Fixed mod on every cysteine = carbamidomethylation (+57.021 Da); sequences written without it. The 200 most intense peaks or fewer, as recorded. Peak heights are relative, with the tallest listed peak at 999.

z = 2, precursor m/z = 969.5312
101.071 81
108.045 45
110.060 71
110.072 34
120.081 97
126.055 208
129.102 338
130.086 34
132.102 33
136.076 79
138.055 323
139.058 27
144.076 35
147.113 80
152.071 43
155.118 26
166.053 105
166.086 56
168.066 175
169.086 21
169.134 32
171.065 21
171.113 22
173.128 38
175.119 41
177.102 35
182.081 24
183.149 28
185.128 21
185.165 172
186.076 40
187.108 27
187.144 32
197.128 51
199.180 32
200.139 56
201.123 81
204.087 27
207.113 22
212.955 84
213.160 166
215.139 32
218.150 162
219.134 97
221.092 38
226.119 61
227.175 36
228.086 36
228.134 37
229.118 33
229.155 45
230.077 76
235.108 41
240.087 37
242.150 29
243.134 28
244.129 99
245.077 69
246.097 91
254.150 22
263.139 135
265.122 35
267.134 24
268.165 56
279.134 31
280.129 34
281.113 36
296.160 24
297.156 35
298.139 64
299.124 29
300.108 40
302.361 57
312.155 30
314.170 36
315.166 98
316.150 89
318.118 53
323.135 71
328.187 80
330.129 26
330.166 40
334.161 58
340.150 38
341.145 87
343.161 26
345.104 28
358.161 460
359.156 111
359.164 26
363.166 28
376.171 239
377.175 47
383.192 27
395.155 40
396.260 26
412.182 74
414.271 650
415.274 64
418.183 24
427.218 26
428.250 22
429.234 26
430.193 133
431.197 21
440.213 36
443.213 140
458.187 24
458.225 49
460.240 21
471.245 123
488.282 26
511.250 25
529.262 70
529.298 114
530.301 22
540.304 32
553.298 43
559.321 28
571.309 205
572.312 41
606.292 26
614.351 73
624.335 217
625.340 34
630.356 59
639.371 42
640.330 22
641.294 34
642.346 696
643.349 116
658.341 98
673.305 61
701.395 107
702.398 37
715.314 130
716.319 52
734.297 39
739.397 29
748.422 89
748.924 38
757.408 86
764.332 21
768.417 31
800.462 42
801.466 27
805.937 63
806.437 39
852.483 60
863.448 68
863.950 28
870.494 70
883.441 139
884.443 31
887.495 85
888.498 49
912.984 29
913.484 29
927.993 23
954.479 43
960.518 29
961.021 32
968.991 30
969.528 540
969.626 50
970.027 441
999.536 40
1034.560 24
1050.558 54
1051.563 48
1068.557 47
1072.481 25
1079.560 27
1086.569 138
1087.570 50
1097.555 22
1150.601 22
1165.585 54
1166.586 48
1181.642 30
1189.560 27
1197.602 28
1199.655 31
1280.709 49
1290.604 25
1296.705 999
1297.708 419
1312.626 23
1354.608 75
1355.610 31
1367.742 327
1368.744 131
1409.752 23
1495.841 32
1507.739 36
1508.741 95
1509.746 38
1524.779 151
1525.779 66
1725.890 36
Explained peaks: [(147.113, "y1"), (218.150, "y2"), (414.271, "y4"), (529.298, "y5"), (658.341, "y6"), (757.408, "y7"), (870.494, "y8"), (999.536, "y9"), (1086.569, "y10"), (1199.655, "y11"), (1296.705, "y12"), (1367.742, "y13"), (1495.841, "y14"), (748.422, "y14 2+"), (805.937, "y15 2+"), (1725.890, "y16"), (863.448, "y16 2+"), (912.984, "y17 2+"), (213.160, "b2"), (328.187, "b3"), (443.213, "b4"), (571.309, "b5"), (642.346, "b6"), (739.397, "b7"), (852.483, "b8"), (1068.557, "b10"), (1181.642, "b11"), (1280.709, "b12"), (1409.752, "b13"), (1524.779, "b14"), (129.102, "y1-H2O"), (130.086, "y1-NH3"), (200.139, "y2-H2O"), (201.123, "y2-NH3"), (396.260, "y4-H2O"), (640.330, "y6-H2O"), (553.298, "b5-H2O"), (624.335, "b6-H2O"), (1507.739, "b14-NH3"), (185.165, "a2"), (614.351, "a6"), (960.518, "precursor-H2O 2+"), (969.528, "precursor 2+"), (169.134, "PV-CO internal"), (171.113, "VA internal"), (197.128, "PV internal"), (215.139, "EL-CO internal"), (229.118, "VE internal"), (243.134, "EL internal"), (244.129, "DK internal"), (245.077, "ED internal"), (268.165, "PVA internal"), (312.155, "DPV internal"), (315.166, "DKA internal"), (330.129, "VDD internal"), (330.166, "ISE internal"), (359.156, "DDK internal"), (383.192, "DPVA internal"), (427.218, "PISE internal"), (429.234, "SELV internal"), (430.193, "DDKA internal"), (458.225, "VDDK internal"), (471.245, "ELVE internal"), (540.304, "PISEL internal"), (639.371, "PISELV internal"), (415.274, "y4 iso1"), (431.197, "DDKA internal iso1"), (530.301, "y5 iso1"), (572.312, "b5 iso1"), (625.340, "b6-H2O iso1"), (643.349, "b6 iso1"), (748.924, "y14 2+ iso1"), (806.437, "y15 2+ iso1"), (863.950, "y16 2+ iso1"), (913.484, "y17 2+ iso1"), (961.021, "precursor-H2O 2+ iso1"), (970.027, "precursor 2+ iso1"), (1087.570, "y10 iso1"), (1297.708, "y12 iso1"), (1368.744, "y13 iso1"), (1525.779, "b14 iso1")]
Call: IVDDKAPISELVEDPVAK
Probability: 90%
Could also be: nothing close
Calculated mass: 1937.0357 Da; Bonds covered: 16 of 17; Protein match: Bifunctional protein PutA (putA, A0AAN5Q153); Position in protein: 489-506; Precursor neutral mass: 1937.048 Da; Order not shown by the fragments: P15-V16

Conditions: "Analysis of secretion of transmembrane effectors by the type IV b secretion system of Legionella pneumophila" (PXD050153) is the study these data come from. The sample was sourced from Legionella pneumophila. Proteins were cut into peptides with trypsin. Precursors were fragmented using HCD; instrument: Q Exactive.